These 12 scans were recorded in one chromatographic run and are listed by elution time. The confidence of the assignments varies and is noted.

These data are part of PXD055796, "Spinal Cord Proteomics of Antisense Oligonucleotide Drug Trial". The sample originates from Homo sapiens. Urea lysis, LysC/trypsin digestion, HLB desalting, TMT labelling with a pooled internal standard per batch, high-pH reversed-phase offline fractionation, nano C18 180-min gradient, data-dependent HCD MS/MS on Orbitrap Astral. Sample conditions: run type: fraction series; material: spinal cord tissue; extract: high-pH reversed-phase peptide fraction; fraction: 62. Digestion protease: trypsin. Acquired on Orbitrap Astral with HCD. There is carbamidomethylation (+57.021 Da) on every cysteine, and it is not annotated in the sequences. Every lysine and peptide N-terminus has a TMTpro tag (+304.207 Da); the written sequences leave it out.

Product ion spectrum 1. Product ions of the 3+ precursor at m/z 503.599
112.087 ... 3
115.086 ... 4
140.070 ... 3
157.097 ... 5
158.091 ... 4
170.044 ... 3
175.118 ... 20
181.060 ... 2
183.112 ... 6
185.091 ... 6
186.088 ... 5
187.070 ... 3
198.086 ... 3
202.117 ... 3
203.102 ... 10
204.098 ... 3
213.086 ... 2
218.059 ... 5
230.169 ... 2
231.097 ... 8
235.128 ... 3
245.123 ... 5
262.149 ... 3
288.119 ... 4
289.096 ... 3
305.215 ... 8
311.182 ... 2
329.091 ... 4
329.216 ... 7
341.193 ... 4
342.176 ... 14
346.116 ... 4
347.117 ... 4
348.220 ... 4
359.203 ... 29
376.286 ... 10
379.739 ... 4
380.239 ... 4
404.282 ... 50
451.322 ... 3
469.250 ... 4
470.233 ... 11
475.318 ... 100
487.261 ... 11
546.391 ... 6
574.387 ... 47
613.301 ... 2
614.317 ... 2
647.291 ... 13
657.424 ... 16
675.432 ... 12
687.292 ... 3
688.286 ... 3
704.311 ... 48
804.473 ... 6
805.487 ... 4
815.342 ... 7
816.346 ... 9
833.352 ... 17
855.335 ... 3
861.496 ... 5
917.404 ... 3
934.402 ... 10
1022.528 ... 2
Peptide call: VAVTEGCQPSR isolated at M+1 99%
Mods: only the fixed ones
Share of listed intensity explained: 86%
Protein: Filamin-B (FLNB, O75369)
Organism: Homo sapiens
Neutral mass: 1507.775 Da (M+1 peak)
Ion assignments: imm R-NH3 112.087, int PS-CO 157.097, y1-NH3 158.091, y1 175.118, int PS 185.091, int EG 187.070, int TE-CO 203.102, int TE-H2O 213.086, int GC 218.059, int TE 231.097, y4-H2O 2+ 235.128, y2-NH3 245.123, y2 262.149, int TEG 288.119, int CQ 289.096, cleaved tag 305.215, y3-H2O 341.193, y3-NH3 342.176, int GCQ 346.116, y3 359.203, a1 376.286, b1 404.282, y4-H2O 469.250, y4-NH3 470.233, b2 475.318, y4 487.261, a3 546.391, b3 574.387, y5 647.291, b4-H2O 657.424, b4 675.432, y6-NH3 687.292, y6 704.311, b5 804.473, y7-H2O 815.342, y7-H2O iso1 816.346, y7 833.352, b6 861.496, y8 934.402

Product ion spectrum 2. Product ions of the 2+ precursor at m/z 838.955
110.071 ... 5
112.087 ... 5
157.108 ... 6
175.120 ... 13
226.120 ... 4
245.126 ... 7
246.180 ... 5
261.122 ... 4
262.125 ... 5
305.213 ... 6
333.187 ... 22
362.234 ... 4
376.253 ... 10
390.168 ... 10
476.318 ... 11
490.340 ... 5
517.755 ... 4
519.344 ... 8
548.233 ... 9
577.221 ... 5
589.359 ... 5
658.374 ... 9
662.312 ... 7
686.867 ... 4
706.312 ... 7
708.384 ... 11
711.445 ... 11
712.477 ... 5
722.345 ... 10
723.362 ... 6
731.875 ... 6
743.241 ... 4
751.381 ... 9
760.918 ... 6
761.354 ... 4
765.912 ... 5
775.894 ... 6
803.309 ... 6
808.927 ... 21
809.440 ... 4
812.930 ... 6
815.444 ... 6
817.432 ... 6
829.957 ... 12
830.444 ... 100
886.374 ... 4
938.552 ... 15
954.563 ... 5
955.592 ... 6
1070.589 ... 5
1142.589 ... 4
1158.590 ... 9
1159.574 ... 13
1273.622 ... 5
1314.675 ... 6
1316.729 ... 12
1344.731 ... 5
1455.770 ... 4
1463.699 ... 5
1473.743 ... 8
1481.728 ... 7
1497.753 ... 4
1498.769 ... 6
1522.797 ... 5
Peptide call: GRPLPEPYEASR isolated at M+1 60%
Neutral mass: 1675.895 Da (M+1 peak)
Ion assignments: imm R-NH3 112.087, y1-H2O 157.108, y1 175.120, y2-NH3 245.126, cleaved tag 305.213, y3 333.187, b1 362.234, a2 490.340, b4-NH3 711.445, y6 722.345, b6 954.563, y11 1314.675

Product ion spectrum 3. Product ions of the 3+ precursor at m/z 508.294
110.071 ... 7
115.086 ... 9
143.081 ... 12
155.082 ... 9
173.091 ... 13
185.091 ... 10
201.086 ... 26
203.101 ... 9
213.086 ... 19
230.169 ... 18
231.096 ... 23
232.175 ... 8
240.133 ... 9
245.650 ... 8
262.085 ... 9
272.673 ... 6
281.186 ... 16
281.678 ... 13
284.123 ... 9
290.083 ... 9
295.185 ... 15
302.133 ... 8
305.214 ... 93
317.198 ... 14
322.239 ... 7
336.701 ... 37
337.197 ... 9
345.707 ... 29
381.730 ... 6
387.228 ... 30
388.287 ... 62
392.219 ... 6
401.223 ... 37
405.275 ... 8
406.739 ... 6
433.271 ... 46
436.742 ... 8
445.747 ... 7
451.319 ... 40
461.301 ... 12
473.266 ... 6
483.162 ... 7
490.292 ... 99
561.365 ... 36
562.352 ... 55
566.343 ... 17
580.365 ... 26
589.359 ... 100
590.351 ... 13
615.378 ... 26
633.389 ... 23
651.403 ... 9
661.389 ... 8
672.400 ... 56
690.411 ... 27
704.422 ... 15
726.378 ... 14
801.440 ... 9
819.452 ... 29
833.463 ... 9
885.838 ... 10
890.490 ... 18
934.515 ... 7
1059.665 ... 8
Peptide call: QGVTEAAE(-18.01)K 85%
Mods: dehydration on E8
Share of listed intensity explained: 64%
Neutral mass: 1521.860 Da
Ion assignments: int AA-CO 115.086, int AA 143.081, int EA-CO 173.091, int EA 201.086, int TE-CO 203.101, int TE-H2O 213.086, int TE 231.096, y2-H2O 2+ 272.673, y2 2+ 281.678, int TEA-H2O 284.123, int TEA 302.133, cleaved tag 305.214, y3 2+ 317.198, a1 405.275, b1 433.271, y1 451.319, b2-NH3 473.266, b2 490.292, a3 561.365, y2 562.352, b3 589.359, y3-H2O 615.378, y3 633.389, b4-H2O 672.400, b4 690.411, y4 704.422, b5-H2O 801.440, b5 819.452, y5 833.463, b6 890.490, y6 934.515

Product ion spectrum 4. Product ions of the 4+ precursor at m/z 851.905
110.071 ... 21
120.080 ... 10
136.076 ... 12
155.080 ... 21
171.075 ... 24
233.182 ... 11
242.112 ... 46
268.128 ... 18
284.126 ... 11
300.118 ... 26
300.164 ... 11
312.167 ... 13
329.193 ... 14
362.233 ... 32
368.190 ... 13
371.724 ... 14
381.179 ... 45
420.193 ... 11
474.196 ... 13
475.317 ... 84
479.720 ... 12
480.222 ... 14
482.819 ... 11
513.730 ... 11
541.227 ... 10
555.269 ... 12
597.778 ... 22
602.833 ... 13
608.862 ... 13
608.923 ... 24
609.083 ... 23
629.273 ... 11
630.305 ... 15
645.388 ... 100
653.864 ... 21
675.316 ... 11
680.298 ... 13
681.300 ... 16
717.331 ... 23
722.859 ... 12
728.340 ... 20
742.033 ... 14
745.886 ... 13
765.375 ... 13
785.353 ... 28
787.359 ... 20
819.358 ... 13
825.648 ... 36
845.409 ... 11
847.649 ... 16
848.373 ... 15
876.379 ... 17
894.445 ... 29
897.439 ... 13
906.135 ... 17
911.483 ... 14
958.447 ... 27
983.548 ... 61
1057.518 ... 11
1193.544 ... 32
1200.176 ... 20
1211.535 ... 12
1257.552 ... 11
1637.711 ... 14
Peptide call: GLP(+15.99)GPP(+15.99)GAP(+15.99)GPQGFQGPPGEP(+15.99)GEP(+15.99)GASGPM(+15.99)GPR 25%; GLP(+15.99)GPP(+15.99)GAP(+15.99)GPQGFQGPPGEP(+15.99)GEP(+15.99)GASGP(+15.99)MGPR 10%
Neutral mass: 3403.591 Da
Ion assignments (top candidate): imm F 120.080, int P(+15.99)GA 242.112, int P(+15.99)GP 268.128, int PGE 284.126, int GEP(+15.99) 300.118, y3-NH3 312.167, y3 329.193, b1 362.233, int P(+15.99)GPP(+15.99) 381.179, b2 475.317, y10 2+ 479.720, y10 2+ iso1 480.222, int P(+15.99)GEP(+15.99)GA 541.227, y13 2+ 629.273, y6 630.305, b4 645.388, y7 717.331, y17-CH4SO 2+ 787.359, y17 2+ 819.358, prec-NH3 4+ 847.649, y10-CH4SO 894.445, y10 958.447, b8 983.548, y13-CH4SO 1193.544, y25 2+ 1211.535, y13 1257.552, y17 1637.711

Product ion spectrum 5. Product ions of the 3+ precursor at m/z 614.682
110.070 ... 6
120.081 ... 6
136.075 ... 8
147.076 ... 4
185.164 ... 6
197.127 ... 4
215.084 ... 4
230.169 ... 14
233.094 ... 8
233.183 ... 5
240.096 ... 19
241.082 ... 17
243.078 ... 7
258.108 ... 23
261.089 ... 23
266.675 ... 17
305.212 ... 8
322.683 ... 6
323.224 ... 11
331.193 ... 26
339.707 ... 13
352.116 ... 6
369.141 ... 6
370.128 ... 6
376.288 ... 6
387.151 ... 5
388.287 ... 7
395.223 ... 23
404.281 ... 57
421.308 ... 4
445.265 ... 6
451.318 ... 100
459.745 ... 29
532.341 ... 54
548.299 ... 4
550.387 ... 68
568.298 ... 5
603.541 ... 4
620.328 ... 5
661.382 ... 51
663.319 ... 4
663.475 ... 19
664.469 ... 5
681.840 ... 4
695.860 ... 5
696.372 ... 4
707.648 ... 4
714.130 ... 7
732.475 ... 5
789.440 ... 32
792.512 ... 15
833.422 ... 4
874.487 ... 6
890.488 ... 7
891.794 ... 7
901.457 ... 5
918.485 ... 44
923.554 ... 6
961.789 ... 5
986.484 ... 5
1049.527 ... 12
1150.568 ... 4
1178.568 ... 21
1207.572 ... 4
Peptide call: VQEQEMELVK isolated at M+1 99%
Mods: only the fixed ones
Share of listed intensity explained: 65%
Protein: Echinoderm microtubule-associated protein-like 3 (EML3, Q32P44)
Organism: Homo sapiens
Neutral mass: 1841.024 Da (M+1 peak)
Ion assignments: int EM-CO 233.094, int QE-H2O 240.096, int EM-H2O 243.078, int QE 258.108, int EM 261.089, cleaved tag 305.212, int EQE-H2O 369.141, a1 376.288, int EQE 387.151, b1 404.281, y1 451.318, b2 532.341, y2 550.387, b3 661.382, y3 663.475, b4 789.440, y4 792.512, a5 890.488, b5-NH3 901.457, b5 918.485, y5 923.554, b6 1049.527, a7 1150.568, b7 1178.568

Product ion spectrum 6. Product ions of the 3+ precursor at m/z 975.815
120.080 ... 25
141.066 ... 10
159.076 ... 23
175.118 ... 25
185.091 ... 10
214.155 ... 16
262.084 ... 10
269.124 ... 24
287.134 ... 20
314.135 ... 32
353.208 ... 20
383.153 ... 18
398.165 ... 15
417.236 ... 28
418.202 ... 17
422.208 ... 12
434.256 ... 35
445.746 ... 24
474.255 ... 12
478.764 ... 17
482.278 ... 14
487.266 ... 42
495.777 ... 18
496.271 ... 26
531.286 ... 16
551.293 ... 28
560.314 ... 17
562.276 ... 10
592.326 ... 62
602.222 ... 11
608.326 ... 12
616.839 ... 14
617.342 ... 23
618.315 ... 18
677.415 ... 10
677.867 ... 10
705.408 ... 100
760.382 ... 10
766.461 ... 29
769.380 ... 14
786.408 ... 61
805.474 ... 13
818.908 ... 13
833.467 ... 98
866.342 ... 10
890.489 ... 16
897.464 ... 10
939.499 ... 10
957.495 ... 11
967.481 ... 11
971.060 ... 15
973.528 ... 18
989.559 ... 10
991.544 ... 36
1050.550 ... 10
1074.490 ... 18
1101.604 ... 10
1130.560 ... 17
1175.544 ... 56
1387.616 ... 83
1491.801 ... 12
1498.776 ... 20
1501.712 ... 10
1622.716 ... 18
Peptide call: ETGLQGTQLASFPDTCQPASLNER isolated at M+1 99%
Mods: only the fixed ones
Share of listed intensity explained: 57%
Protein: Protein prune homolog 2 (PRUNE2, Q8WUY3)
Organism: Homo sapiens
Neutral mass: 2924.423 Da (M+1 peak)
Ion assignments: imm F 120.080, int TG-H2O 141.066, int TG 159.076, y1 175.118, int TC 262.084, y2-NH3 287.134, int PDT 314.135, y3 418.202, b1 434.256, y4 531.286, b3 592.326, int PDTCQ 602.222, y5 618.315, a4 677.415, b4 705.408, y7-NH3 769.380, y7 786.408, a5 805.474, b5 833.467, b6 890.489, b7-H2O 973.528, b7 991.544, y9 1074.490, y10 1175.544, y12 1387.616

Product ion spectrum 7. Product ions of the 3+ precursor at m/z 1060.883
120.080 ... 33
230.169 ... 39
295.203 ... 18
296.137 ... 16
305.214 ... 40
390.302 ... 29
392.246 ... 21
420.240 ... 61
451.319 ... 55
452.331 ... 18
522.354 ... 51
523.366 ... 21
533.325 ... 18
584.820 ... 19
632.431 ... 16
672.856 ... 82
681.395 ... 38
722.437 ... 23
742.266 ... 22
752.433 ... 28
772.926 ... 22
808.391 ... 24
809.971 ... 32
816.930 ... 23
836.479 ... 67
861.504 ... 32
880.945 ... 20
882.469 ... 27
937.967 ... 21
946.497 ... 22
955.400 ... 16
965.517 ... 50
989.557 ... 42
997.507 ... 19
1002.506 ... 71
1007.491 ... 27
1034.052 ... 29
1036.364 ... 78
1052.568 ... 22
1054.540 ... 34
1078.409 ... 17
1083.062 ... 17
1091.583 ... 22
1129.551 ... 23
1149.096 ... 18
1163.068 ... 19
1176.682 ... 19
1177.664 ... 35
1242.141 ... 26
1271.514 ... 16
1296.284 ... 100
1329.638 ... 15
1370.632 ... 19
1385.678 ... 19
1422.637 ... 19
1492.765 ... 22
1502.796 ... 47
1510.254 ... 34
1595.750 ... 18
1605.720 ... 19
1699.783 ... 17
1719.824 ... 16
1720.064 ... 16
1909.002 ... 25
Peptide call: DIFAMDDKSENEPIENEAAK isolated at M+2 99%
Mods: only the fixed ones
Share of listed intensity explained: 38%
Protein: Succinate--CoA ligase [GDP-forming] subunit beta, mitochondrial (SUCLG2, Q96I99)
Organism: Homo sapiens
Neutral mass: 3179.627 Da (M+2 peak)
Ion assignments: imm F 120.080, cleaved tag 305.214, a1 392.246, b1 420.240, y1 451.319, y2 522.354, b2 533.325, y4 722.437, b8 2+ 772.926, y5 836.479, b10 2+ 880.945, b5 882.469, b11 2+ 937.967, y6 965.517, b6 997.507, b12 2+ 1002.506, y13 2+ 1034.052, prec-NH3 3+ 1054.540, y14-NH3 2+ 1083.062, y14 2+ 1091.583, y15 2+ 1149.096, b15-H2O 2+ 1163.068

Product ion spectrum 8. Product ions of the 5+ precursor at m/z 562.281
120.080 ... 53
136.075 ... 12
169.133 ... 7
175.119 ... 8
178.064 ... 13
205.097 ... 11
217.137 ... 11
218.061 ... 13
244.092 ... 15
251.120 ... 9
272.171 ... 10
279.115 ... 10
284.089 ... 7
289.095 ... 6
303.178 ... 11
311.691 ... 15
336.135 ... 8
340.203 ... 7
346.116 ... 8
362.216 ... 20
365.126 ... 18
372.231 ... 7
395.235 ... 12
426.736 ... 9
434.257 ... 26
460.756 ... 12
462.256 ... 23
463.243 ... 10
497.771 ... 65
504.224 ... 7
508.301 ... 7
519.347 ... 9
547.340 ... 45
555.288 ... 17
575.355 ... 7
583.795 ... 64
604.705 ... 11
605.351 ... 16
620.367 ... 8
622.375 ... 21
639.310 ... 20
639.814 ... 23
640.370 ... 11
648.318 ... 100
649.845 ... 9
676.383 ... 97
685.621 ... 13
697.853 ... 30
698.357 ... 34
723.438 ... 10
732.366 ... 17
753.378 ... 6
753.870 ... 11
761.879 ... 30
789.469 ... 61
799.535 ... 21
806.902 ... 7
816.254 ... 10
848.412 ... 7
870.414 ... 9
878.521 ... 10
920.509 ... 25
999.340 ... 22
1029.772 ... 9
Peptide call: ELELMFGCQVEGDAAETPPRPR isolated at M+1 99%
Mods: only the fixed ones
Share of listed intensity explained: 77%
Protein: Dual specificity mitogen-activated protein kinase kinase 1 (MAP2K1, Q02750)
Organism: Homo sapiens
Neutral mass: 2806.369 Da (M+1 peak)
Ion assignments: imm F 120.080, y1 175.119, int FG 205.097, int GC 218.061, int GDA 244.092, int MF-CO 251.120, y2 272.171, int MF 279.115, int CQ 289.095, y5-NH3 2+ 303.178, y5 2+ 311.691, int MFG 336.135, int GCQ 346.116, y6 2+ 362.216, int FGC 365.126, y7 2+ 426.736, b1 434.257, y8 2+ 462.256, y9 2+ 497.771, y4-NH3 508.301, a2 519.347, b2 547.340, y10 2+ 555.288, y11 2+ 583.795, y5-NH3 605.351, y5 622.375, y12-H2O 2+ 639.310, y12-NH3 2+ 639.814, y12 2+ 648.318, b3 676.383, y13 2+ 697.853, y13 2+ iso1 698.357, y14-NH3 2+ 753.378, y14 2+ 761.879, b4 789.469, y16 2+ 870.414, b5 920.509

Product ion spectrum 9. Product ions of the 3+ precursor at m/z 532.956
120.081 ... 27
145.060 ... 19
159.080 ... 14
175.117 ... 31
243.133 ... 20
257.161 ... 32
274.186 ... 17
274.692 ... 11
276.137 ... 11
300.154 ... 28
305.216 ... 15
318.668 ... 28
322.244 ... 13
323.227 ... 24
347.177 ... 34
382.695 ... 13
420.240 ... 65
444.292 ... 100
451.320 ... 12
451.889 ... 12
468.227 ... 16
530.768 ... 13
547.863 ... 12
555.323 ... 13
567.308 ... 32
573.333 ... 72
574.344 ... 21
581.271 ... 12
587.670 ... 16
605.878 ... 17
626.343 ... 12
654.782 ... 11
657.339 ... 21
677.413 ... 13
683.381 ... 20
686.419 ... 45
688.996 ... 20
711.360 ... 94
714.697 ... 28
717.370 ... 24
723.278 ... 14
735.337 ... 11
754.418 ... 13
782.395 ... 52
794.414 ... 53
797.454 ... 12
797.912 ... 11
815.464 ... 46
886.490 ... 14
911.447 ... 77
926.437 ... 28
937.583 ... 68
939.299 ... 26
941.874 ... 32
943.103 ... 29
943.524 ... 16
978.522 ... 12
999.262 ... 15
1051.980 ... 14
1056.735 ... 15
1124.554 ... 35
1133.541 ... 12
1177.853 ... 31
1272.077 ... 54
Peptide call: N(+0.98)FSGAELEGLVR 99%
Mods: deamidation on N1
Share of listed intensity explained: 49%
Protein: Vesicle-fusing ATPase (NSF, P46459)
Organism: Homo sapiens
Neutral mass: 1595.846 Da
Ion assignments: imm F 120.081, int SG 145.060, y1 175.117, int EL 243.133, y2-NH3 257.161, y2 274.186, int LEG 300.154, cleaved tag 305.216, b1 420.240, y4 444.292, y5-H2O 555.323, b2 567.308, y5 573.333, a3 626.343, y6 686.419, b4 711.360, b5 782.395, y7-H2O 797.454, y7 815.464, y8 886.490, b6 911.447, y9 943.524

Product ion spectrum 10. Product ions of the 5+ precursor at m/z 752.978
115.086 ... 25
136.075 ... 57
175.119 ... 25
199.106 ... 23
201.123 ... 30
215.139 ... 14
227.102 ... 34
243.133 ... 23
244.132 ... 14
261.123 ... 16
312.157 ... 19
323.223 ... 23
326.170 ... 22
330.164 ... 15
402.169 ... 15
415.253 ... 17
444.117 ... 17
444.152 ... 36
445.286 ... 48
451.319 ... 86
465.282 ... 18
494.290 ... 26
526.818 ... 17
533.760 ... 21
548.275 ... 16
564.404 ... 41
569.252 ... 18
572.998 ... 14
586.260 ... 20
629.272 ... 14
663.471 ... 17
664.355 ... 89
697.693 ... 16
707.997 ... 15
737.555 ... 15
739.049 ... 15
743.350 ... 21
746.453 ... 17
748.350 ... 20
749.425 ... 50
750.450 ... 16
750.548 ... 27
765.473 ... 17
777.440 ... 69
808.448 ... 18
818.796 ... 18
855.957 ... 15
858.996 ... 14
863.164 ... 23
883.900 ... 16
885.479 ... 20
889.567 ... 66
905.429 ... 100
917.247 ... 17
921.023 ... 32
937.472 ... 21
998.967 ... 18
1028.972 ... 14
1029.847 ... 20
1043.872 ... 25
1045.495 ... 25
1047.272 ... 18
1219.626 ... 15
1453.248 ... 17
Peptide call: ASGSGLCEGDEVVSINGNPCADLTYPEVIK isolated at M+1 85%
Mods: only the fixed ones
Share of listed intensity explained: 36%
Protein: Synaptopodin-2 (SYNPO2, Q9UMS6)
Organism: Homo sapiens
Neutral mass: 3759.854 Da (M+1 peak)
Ion assignments: imm Y 136.075, int DLT-H2O 312.157, int PEV 326.170, int DLT 330.164, int PCAD 444.152, y5 2+ 445.286, y1 451.319, y6 2+ 526.818, y2 564.404, y3 663.471, b5 664.355, b6 777.440, y5 889.567, b7 937.472

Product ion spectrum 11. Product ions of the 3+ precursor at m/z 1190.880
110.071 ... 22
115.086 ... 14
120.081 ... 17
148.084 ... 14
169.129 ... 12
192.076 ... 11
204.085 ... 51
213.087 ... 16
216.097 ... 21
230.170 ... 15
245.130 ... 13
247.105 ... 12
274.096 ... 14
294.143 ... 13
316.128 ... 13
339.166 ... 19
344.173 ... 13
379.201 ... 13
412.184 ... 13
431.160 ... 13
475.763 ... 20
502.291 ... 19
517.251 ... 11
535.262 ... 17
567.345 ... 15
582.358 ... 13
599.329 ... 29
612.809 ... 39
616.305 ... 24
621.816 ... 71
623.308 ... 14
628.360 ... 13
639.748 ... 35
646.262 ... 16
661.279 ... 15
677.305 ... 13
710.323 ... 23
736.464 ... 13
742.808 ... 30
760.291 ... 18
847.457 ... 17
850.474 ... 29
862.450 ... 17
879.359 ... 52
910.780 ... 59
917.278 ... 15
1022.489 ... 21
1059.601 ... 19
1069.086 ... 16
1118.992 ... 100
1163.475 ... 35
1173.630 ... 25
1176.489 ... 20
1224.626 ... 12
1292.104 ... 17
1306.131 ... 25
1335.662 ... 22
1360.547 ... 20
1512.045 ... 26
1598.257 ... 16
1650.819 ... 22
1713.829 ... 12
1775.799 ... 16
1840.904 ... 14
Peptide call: VYPGEQYTYMLLATEEQSPGEGDGN(+0.98)CVTR isolated at M+1 60%
Neutral mass: 3569.618 Da (M+1 peak)
Ion assignments: y4-H2O 517.251, y4 535.262, b2 567.345, b5 850.474, y8 879.359, b8-H2O 1224.626, y13-NH3 1360.547

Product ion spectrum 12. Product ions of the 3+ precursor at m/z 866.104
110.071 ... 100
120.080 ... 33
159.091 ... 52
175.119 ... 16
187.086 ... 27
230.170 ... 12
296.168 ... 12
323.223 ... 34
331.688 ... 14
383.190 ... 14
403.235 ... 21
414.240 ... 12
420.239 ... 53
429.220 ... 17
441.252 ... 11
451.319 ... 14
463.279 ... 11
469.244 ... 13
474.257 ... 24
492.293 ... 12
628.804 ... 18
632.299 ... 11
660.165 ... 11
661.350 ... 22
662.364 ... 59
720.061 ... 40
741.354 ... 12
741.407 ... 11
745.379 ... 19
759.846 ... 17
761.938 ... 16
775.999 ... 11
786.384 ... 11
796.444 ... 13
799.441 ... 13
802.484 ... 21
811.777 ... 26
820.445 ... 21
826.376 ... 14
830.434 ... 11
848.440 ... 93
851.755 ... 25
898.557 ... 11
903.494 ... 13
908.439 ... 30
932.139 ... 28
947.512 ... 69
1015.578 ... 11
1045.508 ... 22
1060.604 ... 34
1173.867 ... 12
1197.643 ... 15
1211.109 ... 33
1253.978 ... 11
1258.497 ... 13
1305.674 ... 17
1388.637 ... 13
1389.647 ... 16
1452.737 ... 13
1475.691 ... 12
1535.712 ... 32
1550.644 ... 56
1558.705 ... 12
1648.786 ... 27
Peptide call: DLEWVIFDEVHYINDVER isolated at M+1 99%
Mods: only the fixed ones
Share of listed intensity explained: 53%
Protein: Superkiller complex protein 2 (SKIC2, Q15477)
Organism: Homo sapiens
Neutral mass: 2595.290 Da (M+1 peak)
Ion assignments: imm H 110.071, imm F 120.080, imm W 159.091, y1 175.119, y3 403.235, b1 420.239, y10-NH3 2+ 628.804, y5 632.299, b3 662.364, y6 745.379, y12-NH3 2+ 759.846, a4 820.445, b4-H2O 830.434, b4 848.440, y7 908.439, b5 947.512, y8 1045.508, b6 1060.604, b17 2+ 1211.109, y11 1388.637, y11 iso1 1389.647, y12 1535.712, y13 1648.786